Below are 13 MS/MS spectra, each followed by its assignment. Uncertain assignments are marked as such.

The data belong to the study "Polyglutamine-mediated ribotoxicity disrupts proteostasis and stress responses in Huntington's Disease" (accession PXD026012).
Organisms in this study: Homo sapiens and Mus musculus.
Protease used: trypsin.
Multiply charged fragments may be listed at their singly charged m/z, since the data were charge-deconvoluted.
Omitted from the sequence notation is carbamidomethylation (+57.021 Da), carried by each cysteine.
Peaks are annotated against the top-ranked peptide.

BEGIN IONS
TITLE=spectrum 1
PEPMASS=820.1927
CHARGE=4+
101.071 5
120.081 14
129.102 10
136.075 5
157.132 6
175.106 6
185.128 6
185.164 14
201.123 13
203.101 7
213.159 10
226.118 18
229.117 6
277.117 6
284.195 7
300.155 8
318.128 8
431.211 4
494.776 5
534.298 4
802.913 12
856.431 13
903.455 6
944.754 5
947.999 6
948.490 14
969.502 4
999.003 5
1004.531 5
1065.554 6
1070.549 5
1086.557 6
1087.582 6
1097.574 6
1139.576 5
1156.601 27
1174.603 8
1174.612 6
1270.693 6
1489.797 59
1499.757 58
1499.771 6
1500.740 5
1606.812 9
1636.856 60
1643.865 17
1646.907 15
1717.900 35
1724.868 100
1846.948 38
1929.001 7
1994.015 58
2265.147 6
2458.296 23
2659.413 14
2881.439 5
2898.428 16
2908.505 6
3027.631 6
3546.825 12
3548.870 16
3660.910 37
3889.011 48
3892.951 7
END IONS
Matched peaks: 534.298 [y4], 1499.771 [y12], 1724.868 [y14 +PQ], 947.999 [y16++ +GL], 1004.531 [y17++ +L], 1489.797 [y26++], 185.128 [b2 +AL], 300.155 [b3 +D], 1086.557 [b10], 1270.693 [b12 +AI], 1087.582 [y19-H2O++], 1139.576 [b11-H2O], 157.132 [a2], 284.195 [int. ILG], 101.071 [imm Q], 120.081 [imm F], 136.075 [imm Y]
Sequence: ALDIVESEKTAILGLPQPLLEFNDHPVYR
Estimated probability: 0.90
Order taken from the database: A1-L2, I4-T10, A11-I12, G14-L15, P16-Q17, P18-H25, P26-R29

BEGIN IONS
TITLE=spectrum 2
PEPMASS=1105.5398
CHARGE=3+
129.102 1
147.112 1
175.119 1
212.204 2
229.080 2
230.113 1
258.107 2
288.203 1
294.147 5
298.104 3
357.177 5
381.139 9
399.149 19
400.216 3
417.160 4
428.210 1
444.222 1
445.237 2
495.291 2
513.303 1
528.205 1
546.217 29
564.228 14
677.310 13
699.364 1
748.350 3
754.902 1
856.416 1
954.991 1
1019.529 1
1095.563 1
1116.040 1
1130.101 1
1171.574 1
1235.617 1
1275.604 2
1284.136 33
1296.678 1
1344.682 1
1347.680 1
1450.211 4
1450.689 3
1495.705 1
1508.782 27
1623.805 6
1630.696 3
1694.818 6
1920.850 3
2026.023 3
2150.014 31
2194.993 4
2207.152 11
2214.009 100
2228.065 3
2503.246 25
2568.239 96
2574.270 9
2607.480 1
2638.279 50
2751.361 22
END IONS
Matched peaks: 147.112 [y1 +K], 2026.023 [y17], 2228.065 [y19 +SD], 1284.136 [y22++ +PEL], 2638.279 [y23 +A], 2751.361 [y24 +L], 229.080 [b2 +[Acetyl]-AD], 417.160 [b4 +ST], 564.228 [b5 +F], 677.310 [b6 +L], 748.350 [b7 +A], 129.102 [y1-H2O], 2503.246 [y22-CH4SO], 1275.604 [y22-NH3++], 2574.270 [y23-CH4SO], 298.104 [b3-H2O], 399.149 [b4-H2O], 546.217 [b5-H2O]
Sequence: [Acetyl]-ADSTFLAPELSDTESM[Oxidation]GEETVRFQELLLK
Estimated probability: 0.90
Order taken from the database: A1-D2, S3-T4, P8-L10, S11-D12, T13-L28

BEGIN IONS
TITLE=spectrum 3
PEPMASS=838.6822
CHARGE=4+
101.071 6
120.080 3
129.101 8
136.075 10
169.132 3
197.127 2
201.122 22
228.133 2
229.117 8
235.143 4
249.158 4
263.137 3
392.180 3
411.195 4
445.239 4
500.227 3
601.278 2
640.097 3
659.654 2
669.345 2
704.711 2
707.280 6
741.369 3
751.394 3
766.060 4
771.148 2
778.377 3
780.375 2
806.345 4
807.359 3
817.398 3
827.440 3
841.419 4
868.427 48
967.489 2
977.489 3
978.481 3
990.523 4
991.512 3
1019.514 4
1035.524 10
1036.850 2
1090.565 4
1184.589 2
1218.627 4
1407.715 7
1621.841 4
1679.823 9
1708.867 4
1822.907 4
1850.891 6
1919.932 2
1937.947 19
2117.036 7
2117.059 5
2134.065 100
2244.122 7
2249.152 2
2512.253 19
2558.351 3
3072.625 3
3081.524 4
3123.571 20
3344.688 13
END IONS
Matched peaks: 1407.715 [y13], 1621.841 [y15 +TI], 1708.867 [y16 +S], 1822.907 [y17 +N], 1937.947 [y18 +D], 2134.065 [y20 +PV], 3123.571 [y28], 229.117 [b2 +DI], 392.180 [b3 +Y], 977.489 [b8], 1090.565 [b9 +L], 1218.627 [b10 +Q], 129.101 [y1-H2O], 1919.932 [y18-H2O], 2117.059 [y20-NH3], 2244.122 [y21-H2O], 201.122 [a2], 169.132 [int. PV-CO], 197.127 [int. PV], 101.071 [imm Q], 136.075 [imm Y]
Sequence: DIYDQKLTLQPVDNSTISLQM[Oxidation]GTNKVASQK
Estimated probability: 0.90
Order taken from the database: D1-I2, D4-T8, P11-V12, T16-I17, S18-K30

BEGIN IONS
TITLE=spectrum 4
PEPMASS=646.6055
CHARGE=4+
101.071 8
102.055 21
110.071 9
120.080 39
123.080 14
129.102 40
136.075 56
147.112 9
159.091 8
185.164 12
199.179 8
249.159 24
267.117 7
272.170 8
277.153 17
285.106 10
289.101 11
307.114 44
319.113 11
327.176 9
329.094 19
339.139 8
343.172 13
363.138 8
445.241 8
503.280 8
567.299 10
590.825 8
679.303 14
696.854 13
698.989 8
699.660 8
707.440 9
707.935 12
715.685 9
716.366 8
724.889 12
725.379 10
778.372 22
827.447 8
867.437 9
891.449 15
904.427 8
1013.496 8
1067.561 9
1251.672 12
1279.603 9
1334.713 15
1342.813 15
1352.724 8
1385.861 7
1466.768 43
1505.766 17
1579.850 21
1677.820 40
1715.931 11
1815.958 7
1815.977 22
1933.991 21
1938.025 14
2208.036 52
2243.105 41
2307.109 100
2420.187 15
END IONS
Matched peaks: 679.303 [y5], 778.372 [y6 +V], 891.449 [y7 +L], 867.437 [b7], 1067.561 [b9 +TV], 590.825 [b10++ +I], 1251.672 [b11 +A], 1352.724 [b12 +T], 1466.768 [b13 +N], 1579.850 [b14 +I], 120.080 [b2-H2O++], 1334.713 [b12-H2O], 724.889 [b13-H2O++], 725.379 [b13-NH3++], 101.071 [imm Q], 102.055 [imm E], 110.071 [imm H]
Sequence: KQLLHSCTVIATNILLVDEIM[Oxidation]R
Estimated probability: 0.90
Order taken from the database: K1-C7, T8-V9, D18-R22

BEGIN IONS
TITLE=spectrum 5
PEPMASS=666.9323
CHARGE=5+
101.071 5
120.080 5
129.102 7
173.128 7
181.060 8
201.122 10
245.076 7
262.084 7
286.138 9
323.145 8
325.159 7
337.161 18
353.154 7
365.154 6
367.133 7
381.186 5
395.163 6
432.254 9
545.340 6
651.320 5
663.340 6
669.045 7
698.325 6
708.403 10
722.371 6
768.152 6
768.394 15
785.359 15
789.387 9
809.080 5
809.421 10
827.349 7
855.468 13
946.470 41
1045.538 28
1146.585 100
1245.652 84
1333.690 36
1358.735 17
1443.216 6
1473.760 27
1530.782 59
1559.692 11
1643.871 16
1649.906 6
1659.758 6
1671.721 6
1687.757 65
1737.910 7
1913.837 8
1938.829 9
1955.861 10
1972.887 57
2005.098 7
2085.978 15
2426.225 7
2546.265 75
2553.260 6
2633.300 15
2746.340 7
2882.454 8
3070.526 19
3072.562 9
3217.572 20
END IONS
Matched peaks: 946.470 [y8], 1045.538 [y9 +V], 1146.585 [y10 +T], 1245.652 [y11 +V], 1358.735 [y12 +I], 1473.760 [y13 +D], 1530.782 [y14 +G], 1643.871 [y15 +I], 2546.265 [y22], 2633.300 [y23 +S], 262.084 [b2 +NM[Oxidation]], 698.325 [b6], 785.359 [b7 +S], 1559.692 [b13], 1687.757 [b14 +Q], 1972.887 [b17 +IGD], 2085.978 [b18 +I], 129.102 [y1-H2O], 1955.861 [b17-NH3], 1659.758 [a14], 173.128 [int. LS-CO], 201.122 [int. LS], 286.138 [int. IGD], 101.071 [imm Q], 120.080 [imm F]
Sequence: NM[Oxidation]SVHLSPCFRDVQIGDIVTVGECRPLSK
Estimated probability: 0.90
Order taken from the database: N1-M2, S3-L6, P8-V13, G22-K29

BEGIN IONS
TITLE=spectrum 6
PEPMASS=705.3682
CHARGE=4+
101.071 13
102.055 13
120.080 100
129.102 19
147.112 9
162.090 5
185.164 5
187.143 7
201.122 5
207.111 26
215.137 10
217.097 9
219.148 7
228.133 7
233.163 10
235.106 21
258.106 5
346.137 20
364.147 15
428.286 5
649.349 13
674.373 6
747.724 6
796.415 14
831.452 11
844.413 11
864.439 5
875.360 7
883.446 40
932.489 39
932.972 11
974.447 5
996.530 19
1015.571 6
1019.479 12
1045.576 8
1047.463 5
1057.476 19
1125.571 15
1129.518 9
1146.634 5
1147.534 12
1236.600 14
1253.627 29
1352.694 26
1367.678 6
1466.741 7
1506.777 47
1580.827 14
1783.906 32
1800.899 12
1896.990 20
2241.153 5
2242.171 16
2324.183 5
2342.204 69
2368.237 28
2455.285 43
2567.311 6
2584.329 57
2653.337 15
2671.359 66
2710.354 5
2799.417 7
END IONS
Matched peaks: 147.112 [y1 +K], 649.349 [y6], 796.415 [y7 +F], 883.446 [y8 +S], 996.530 [y9 +I], 1125.571 [y10 +E], 1253.627 [y11 +Q], 1352.694 [y12 +V], 1783.906 [y17], 1896.990 [y18 +L], 2241.153 [y21 +SEK], 747.724 [y21+++], 2342.204 [y22 +T], 2455.285 [y23 +L], 2584.329 [y24 +E], 2671.359 [y25 +S], 235.106 [b2 +FS], 364.147 [b3 +E], 1367.678 [b13], 1466.741 [b14 +V], 129.102 [y1-H2O], 1236.600 [y11-NH3], 2324.183 [y22-H2O], 2567.311 [y24-NH3], 2653.337 [y25-H2O], 217.097 [b2-H2O], 346.137 [b3-H2O], 207.111 [a2], 187.143 [int. LT-CO], 201.122 [int. IS], 215.137 [int. LT], 228.133 [int. VQ], 258.106 [int. QE], 101.071 [imm Q], 102.055 [imm E], 120.080 [imm F]
Sequence: FSELTSEKLGFAGVVQEISFGTTKDK
Estimated probability: 0.99
Order taken from the database: S6-K8, G10-G13, G21-D25

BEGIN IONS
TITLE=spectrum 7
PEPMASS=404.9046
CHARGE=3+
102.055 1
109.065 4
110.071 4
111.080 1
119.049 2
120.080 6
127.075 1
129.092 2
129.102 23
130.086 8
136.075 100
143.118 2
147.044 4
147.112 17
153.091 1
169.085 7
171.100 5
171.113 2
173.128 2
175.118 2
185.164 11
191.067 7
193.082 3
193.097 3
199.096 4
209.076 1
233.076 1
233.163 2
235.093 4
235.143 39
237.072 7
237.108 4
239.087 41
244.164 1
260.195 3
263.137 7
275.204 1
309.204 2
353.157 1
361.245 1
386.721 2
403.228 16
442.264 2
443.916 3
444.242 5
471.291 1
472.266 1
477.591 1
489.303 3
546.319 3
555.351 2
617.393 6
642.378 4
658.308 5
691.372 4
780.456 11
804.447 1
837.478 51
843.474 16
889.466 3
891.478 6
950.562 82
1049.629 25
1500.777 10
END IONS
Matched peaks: 147.112 [y1 +K], 260.195 [y2 +L], 361.245 [y3 +T], 489.303 [y4 +Q], 617.393 [y5 +K], 309.204 [y5++], 780.456 [y6 +Y], 837.478 [y7 +G], 950.562 [y8 +L], 1049.629 [y9 +V], 263.137 [b2 +YV], 129.102 [y1-H2O], 130.086 [y1-NH3], 471.291 [y4-H2O], 235.143 [a2], 143.118 [int. LG-CO], 171.113 [int. LG], 136.075 [imm Y]
Sequence: YVLGYKQTLK
Estimated probability: 0.99
Order taken from the database: none

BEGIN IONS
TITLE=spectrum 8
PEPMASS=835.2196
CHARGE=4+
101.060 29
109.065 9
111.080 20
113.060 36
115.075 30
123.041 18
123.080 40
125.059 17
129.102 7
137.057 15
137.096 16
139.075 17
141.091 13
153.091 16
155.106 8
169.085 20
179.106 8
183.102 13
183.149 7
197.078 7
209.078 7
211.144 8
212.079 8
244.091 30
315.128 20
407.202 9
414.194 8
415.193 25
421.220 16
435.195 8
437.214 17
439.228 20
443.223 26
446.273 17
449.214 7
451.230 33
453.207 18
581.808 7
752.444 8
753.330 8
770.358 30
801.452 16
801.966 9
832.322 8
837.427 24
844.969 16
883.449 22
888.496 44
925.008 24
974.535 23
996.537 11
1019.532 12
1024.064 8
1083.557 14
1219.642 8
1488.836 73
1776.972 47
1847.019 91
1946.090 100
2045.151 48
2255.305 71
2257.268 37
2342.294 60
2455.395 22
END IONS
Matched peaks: 1019.532 [y11], 1219.642 [y13 +SL], 1488.836 [y16 +GLV], 801.452 [y17++ +L], 844.969 [y18++ +S], 888.496 [y19++ +S], 1847.019 [y20 +A], 1946.090 [y21 +V], 2045.151 [y22 +V], 2255.305 [y24 +PL], 752.444 [y24+++], 2342.294 [y25 +S], 2455.395 [y26 +L], 244.091 [b2 +DQ], 315.128 [b3 +A], 414.194 [b4 +V], 770.358 [b7 +ENI], 883.449 [b8 +L], 996.537 [b9 +L], 1083.557 [b10 +S], 129.102 [y1-H2O], 753.330 [b7-NH3], 183.149 [int. PL-CO], 211.144 [int. PL]
Sequence: DQAVENILLSPLVVASSLGLVSLGGKATTASQAK
Estimated probability: 0.90
Order taken from the database: D1-Q2, E5-I7, P11-L12, G19-V21, S22-L23, G24-K34

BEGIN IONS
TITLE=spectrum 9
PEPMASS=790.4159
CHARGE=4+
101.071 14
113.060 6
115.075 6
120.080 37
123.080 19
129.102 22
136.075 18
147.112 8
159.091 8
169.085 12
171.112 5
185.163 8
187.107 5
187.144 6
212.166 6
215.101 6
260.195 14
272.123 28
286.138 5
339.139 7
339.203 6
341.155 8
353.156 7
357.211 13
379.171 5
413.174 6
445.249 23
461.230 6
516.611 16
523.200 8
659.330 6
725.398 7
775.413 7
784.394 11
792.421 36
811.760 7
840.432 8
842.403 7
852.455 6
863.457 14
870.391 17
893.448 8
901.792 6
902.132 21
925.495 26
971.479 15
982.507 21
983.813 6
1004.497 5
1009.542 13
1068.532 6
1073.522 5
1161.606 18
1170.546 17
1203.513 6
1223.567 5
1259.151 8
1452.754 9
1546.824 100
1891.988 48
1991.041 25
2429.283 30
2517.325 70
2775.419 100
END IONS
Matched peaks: 147.112 [y1 +K], 260.195 [y2 +L], 725.398 [y13++], 1546.824 [y14 +P], 2517.325 [y23], 1259.151 [y23++], 901.792 [y24+++ +W], 925.495 [y25+++ +A], 215.101 [b2 +VD], 272.123 [b3 +G], 852.455 [b23+++], 129.102 [y1-H2O], 357.211 [y3-H2O], 187.107 [a2], 286.138 [int. DGI], 120.080 [imm F], 159.091 [imm W]
Sequence: VDGIAWSPETKLDSLPPVIKFCTSAADLK
Estimated probability: 0.90
Order taken from the database: V1-D2, S7-L15, P17-T23, S24-D27

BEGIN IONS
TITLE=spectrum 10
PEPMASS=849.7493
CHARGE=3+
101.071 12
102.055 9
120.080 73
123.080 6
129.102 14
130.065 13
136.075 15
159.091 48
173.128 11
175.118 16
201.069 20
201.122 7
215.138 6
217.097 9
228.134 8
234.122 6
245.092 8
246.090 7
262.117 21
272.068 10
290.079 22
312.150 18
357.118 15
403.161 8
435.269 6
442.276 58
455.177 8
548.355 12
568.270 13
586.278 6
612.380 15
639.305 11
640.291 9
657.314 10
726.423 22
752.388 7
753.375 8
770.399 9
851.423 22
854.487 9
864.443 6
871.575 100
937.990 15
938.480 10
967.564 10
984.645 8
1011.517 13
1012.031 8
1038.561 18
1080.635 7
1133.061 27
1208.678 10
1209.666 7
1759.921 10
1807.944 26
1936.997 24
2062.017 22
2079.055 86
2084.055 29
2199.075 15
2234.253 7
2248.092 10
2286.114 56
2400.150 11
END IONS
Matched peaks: 1038.561 [y10], 1208.678 [y12 +GL], 1807.944 [y17], 1936.997 [y18 +E], 2084.055 [y19 +F], 2199.075 [y20 +D], 2286.114 [y21 +S], 2400.150 [y22 +N], 262.117 [b2 +FN], 129.102 [y1-H2O], 201.122 [y2-NH3], 245.092 [b2-NH3], 234.122 [a2], 228.134 [int. GLG], 101.071 [imm Q], 102.055 [imm E], 120.080 [imm F]
Sequence: FNSDFEDIEEIGLGGFGQVFKAK
Estimated probability: 0.90
Order taken from the database: D7-I11, G12-L13, G14-K23

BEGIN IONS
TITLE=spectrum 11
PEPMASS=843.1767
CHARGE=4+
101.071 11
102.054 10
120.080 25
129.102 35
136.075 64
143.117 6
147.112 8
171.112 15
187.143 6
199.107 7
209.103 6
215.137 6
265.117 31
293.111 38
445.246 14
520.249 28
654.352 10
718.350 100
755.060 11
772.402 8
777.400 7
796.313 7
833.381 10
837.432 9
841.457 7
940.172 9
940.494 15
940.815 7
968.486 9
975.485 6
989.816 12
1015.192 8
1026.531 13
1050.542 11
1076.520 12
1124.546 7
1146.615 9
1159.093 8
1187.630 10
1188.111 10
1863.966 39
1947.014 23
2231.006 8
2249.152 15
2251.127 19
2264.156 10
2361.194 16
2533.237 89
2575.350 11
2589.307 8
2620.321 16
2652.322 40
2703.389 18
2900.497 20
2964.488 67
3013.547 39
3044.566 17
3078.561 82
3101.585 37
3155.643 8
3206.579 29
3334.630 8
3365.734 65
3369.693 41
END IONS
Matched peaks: 520.249 [y4], 718.350 [y6 +PT], 833.381 [y7 +D], 1863.966 [y16], 2964.488 [y27], 1026.531 [y28+++ +I], 3206.579 [y29 +E], 293.111 [b2 +YE], 796.313 [b7], 1159.093 [b21++], 1187.630 [b22++ +G], 2652.322 [b24 +YD], 654.352 [y6-CH4SO], 2361.194 [y21-NH3], 2900.497 [y27-CH4SO], 3013.547 [y28-CH4SO], 265.117 [a2], 102.054 [imm E], 120.080 [imm F], 136.075 [imm Y]
Sequence: YEIM[Oxidation]DGAPVKGESIPIRLFLAGYDPTPTM[Oxidation]R
Estimated probability: 0.90
Order taken from the database: M4-A7, P8-I14, P15-A21, P25-T26, P27-R30

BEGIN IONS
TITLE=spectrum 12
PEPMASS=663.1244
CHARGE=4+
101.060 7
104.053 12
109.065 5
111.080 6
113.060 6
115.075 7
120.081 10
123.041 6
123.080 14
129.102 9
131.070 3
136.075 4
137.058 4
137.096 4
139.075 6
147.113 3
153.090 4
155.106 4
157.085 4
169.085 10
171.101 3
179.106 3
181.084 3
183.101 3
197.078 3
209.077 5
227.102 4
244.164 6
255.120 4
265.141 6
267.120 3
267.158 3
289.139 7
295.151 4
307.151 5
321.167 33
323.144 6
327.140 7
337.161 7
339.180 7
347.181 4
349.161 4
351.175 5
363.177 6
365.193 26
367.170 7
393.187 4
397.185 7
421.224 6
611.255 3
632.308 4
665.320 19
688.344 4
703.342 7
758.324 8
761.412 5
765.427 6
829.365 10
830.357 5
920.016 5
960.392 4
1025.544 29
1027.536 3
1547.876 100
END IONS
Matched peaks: 147.113 [y1 +K], 244.164 [y2 +P], 1547.876 [y13], 688.344 [b7], 129.102 [y1-H2O], 765.427 [y13-H2O++], 120.081 [imm F], 136.075 [imm Y]
Sequence: TSTILGDITSIPELADYIKVFKPK
Estimated probability: 0.60
Other candidates: anything else (0.40)

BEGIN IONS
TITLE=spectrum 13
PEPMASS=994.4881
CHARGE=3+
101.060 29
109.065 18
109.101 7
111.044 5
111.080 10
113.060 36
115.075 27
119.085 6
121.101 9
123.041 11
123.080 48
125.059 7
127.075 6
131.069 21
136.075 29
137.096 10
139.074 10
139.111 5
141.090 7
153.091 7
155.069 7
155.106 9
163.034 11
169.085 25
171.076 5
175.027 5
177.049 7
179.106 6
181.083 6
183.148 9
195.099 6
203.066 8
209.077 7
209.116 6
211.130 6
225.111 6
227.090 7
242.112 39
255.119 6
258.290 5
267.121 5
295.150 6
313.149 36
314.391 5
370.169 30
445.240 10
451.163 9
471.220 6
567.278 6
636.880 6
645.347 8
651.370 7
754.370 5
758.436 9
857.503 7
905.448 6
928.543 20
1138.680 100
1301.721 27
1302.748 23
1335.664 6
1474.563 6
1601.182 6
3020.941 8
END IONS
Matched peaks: 645.347 [y5], 758.436 [y6 +L], 857.503 [y7 +V], 928.543 [y8 +A], 1138.680 [y10 +PI], 1301.721 [y11 +Y], 651.370 [y11++], 171.076 [b2 +[Acetyl]-AG], 242.112 [b3 +A], 313.149 [b4 +A], 370.169 [b5 +G], 445.240 [int. YPIA], 136.075 [imm Y]
Sequence: [Acetyl]-AGAAGPGSGPGAAGGDGDDSLYPIAVLIDELR
Estimated probability: 0.90
Order taken from the database: A1-G2, P6-L21, P23-I24, I28-R32